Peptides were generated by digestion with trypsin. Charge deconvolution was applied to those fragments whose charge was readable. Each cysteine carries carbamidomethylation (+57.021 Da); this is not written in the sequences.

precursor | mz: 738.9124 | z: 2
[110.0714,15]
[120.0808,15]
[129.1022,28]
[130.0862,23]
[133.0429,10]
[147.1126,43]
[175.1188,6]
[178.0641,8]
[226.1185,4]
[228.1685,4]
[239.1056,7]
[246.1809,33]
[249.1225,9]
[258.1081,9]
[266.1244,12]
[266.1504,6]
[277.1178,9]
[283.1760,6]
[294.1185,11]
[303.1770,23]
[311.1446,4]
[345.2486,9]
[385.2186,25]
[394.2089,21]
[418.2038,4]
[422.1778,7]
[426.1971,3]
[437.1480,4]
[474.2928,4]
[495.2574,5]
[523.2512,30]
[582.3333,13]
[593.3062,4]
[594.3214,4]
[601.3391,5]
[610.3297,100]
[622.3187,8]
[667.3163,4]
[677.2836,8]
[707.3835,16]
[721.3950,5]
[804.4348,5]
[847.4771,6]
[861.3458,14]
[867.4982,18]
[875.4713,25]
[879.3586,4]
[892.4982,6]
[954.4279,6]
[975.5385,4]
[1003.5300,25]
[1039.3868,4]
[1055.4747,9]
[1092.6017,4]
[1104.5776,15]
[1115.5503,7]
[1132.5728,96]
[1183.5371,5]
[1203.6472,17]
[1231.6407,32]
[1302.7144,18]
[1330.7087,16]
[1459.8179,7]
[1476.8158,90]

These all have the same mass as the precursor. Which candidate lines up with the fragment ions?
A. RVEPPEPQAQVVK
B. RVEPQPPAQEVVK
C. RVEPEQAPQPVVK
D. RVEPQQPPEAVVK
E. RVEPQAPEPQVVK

B, that is, RVEPQPPAQEVVK. Totals of matched b and y ions: 8 for A, 15 for B, 8 for C, 10 for D and 10 for E.

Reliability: confident
Peak assignments:
129.1022  y1-H2O
130.0862  y1-NH3
147.1126  y1
226.1185  internal PQ
228.1685  y2-H2O
246.1809  y2
258.1081  internal QE
266.1504  internal PPA
345.2486  y3
385.2186  b3
394.2089  b7-NH3++
426.1971  internal PAQE
474.2928  y4
523.2512  internal PPAQE
582.3333  a5
593.3062  b5-NH3
610.3297  b5
622.3187  internal PPAQEV
707.3835  b6
804.4348  b7
847.4771  a8
867.4982  y8
875.4713  b8
975.5385  a9
1003.5300  b9
1092.6017  y10
1104.5776  a10
1115.5503  b10-NH3
1132.5728  b10
1203.6472  a11
1231.6407  b11
1302.7144  y12-H2O
1330.7087  b12
1476.8158  precursor